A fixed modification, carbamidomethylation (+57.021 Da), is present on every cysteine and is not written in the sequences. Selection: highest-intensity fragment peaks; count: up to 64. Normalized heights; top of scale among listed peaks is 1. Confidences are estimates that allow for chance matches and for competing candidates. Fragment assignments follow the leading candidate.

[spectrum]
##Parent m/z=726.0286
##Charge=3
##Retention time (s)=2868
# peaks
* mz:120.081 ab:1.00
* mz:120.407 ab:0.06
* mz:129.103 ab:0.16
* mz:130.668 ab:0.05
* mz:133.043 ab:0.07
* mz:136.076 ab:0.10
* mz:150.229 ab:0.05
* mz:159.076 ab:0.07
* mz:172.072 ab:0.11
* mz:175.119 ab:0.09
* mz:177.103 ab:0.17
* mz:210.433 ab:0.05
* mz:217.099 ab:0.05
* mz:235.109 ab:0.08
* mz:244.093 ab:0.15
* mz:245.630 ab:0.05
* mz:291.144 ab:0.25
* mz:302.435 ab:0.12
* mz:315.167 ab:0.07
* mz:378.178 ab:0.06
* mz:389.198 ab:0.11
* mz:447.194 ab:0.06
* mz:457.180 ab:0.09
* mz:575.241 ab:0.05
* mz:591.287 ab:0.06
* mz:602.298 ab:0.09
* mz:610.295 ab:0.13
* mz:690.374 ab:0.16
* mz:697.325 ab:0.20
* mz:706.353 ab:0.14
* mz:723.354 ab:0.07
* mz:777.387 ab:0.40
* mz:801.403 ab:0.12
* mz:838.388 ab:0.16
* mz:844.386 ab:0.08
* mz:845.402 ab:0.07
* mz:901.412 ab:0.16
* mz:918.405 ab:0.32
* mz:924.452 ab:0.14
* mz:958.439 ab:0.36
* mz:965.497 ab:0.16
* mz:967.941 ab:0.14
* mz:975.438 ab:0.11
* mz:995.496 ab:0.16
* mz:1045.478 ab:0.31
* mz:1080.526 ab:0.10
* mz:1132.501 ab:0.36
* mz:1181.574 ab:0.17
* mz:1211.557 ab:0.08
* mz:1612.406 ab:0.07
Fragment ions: 690.374 [y7], 965.497 [y9], 1080.526 [y10], 1181.574 [y11], 591.287 [y11++], 706.353 [b6], 777.387 [b7], 389.198 [b7++], 924.452 [b8], 995.496 [b9], 1211.557 [b11], 129.103 [y1-H2O], 801.403 [y8-NH3], 120.081 [immonium F], 136.076 [immonium Y]
Shortlist:
- RLYGSEAFATDFQDSAAAKK - high, 90%
Mods: none
Molecular formula: C96H146N26O32
Protein's organism: Homo sapiens
Stretches of unproven order: R1-E6, F12-Q13, D14-K20

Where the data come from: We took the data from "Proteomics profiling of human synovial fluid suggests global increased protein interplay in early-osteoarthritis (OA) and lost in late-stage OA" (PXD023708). This one is from Homo sapiens. Enzyme used for proteolysis: trypsin. Instrument used: Q Exactive HF-X. Fragmentation used: HCD.